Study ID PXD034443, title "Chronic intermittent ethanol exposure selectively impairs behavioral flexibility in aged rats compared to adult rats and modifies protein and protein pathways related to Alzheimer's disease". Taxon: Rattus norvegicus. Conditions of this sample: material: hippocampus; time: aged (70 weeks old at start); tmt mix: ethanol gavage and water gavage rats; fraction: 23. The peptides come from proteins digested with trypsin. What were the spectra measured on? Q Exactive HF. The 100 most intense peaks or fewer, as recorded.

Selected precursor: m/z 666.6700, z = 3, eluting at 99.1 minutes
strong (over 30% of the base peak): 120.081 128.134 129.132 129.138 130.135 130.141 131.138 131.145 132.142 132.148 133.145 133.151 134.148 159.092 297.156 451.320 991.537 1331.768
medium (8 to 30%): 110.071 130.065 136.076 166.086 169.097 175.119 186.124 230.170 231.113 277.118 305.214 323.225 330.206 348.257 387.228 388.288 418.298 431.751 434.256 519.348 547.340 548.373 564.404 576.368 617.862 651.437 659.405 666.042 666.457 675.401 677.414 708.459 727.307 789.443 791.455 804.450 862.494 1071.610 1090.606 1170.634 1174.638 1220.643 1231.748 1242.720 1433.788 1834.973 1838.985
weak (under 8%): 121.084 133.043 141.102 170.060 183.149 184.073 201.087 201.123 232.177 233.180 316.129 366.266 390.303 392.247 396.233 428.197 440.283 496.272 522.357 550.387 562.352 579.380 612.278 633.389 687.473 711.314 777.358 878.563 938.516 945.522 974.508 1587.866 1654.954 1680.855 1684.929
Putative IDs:
#1 [TMTpro]-ITGTNAEVMPAQWEF [very high, 99%]
Mods: a TMTpro tag on the N-terminus | Error: -0.4 ppm | Taxon: Rattus norvegicus | Termini: one end was not made by the enzyme | Order not shown by the fragments: P10-E14
Annotation:
166.086  y1
777.358  y6
418.298  b1
519.348  b2
576.368  b3
677.414  b4
791.455  b5
862.494  b6
991.537  b7
1090.606  b8
277.118  y2-H2O
659.405  b4-H2O
974.508  b7-NH3
390.303  a1
548.373  a3
297.156  internal PAQ
428.197  internal MPAQ
612.278  internal PAQWE
120.081  immonium F
159.092  immonium W
305.214  cleaved tag
128.134  tag reporter
129.132  tag reporter
129.138  tag reporter
130.135  tag reporter
130.141  tag reporter
131.138  tag reporter
131.145  tag reporter
132.142  tag reporter
132.148  tag reporter
133.145  tag reporter
133.151  tag reporter
134.148  tag reporter
121.084  immonium F 13C